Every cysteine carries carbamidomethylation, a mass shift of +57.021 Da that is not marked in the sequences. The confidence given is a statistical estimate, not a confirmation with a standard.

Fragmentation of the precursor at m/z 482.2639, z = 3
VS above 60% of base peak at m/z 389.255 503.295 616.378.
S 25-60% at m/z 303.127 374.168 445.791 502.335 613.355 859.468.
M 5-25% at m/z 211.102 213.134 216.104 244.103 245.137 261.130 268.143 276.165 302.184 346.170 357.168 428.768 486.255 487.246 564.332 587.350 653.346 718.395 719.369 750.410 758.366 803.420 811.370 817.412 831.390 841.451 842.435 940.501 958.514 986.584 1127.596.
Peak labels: 303.127 [b3] | 346.170 [a4] | 374.168 [b4] | 389.255 [y3] | 487.246 [b5] | 503.295 [y4] | 616.378 [y5] | 758.366 [b8] | 841.451 [y8-H2O] | 842.435 [y8-NH3] | 859.468 [y8] | 958.514 [y9]
First choice: SSQAIVDGALNTLR, probability 0.99
Formula: C60H105N19O22 | Theoretical neutral mass: 1443.7682 Da | Precursor error: +1.2 ppm | Explained intensity: 50% | Bond coverage: 8 of 13 | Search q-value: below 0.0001 | Precursor neutral mass: 1443.770 Da

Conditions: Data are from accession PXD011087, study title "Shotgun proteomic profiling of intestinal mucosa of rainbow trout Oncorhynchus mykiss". This one is from Oncorhynchus mykiss. The sample: material: posterior intestinal mucosa; treatment: mock exposure (sterile tryptic soya broth); time: 3 days post exposure; extract: FASP tryptic digest. Digestion was done with trypsin. Analysis was carried out on TripleTOF 5600.